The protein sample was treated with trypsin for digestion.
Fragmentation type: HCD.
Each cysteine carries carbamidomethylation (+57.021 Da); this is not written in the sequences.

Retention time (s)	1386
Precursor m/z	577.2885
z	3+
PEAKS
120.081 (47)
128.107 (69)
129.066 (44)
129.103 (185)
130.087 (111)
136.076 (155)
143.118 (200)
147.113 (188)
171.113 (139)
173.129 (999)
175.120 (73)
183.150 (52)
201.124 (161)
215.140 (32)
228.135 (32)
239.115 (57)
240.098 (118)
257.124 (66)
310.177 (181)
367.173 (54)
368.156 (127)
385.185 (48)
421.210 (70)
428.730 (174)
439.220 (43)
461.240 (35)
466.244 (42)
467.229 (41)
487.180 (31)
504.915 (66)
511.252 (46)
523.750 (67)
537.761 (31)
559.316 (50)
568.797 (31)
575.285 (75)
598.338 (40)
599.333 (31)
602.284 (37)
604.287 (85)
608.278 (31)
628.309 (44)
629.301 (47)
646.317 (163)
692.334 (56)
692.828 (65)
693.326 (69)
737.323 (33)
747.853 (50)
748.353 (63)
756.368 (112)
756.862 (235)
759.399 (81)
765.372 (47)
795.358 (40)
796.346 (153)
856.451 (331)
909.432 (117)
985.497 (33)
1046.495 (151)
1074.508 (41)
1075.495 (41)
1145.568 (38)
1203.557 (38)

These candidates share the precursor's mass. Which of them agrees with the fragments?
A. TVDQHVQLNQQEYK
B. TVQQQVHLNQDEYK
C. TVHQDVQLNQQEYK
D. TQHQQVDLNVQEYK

Choice B (TVQQQVHLNQDEYK). b and y ions matched to peaks: 7 for A, 10 for B, 8 for C and 5 for D.

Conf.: near certain
Peak identities: 173.129 -> a_2, 756.862 -> y_12-NH3²⁺, 147.113 -> y_1, 129.103 -> y_1-H2O, 310.177 -> y_2, 201.124 -> b_2, 136.076 -> imm(Y), 796.346 -> y_6, 1046.495 -> y_8, 909.432 -> y_7, 756.368 -> y_12-H2O²⁺, 130.087 -> y_1-NH3, 421.210 -> y_3-H2O, 693.326 -> y_11-NH3²⁺+i, 523.750 -> y_8²⁺, 257.124 -> int QQ, 692.828 -> y_11-NH3²⁺, 692.334 -> y_11-H2O²⁺, 385.185 -> int QQQ, 765.372 -> y_12²⁺, 628.309 -> y_10-H2O²⁺, 439.220 -> y_3, 1145.568 -> y_9, 228.135 -> int VQ, 487.180 -> int NQDE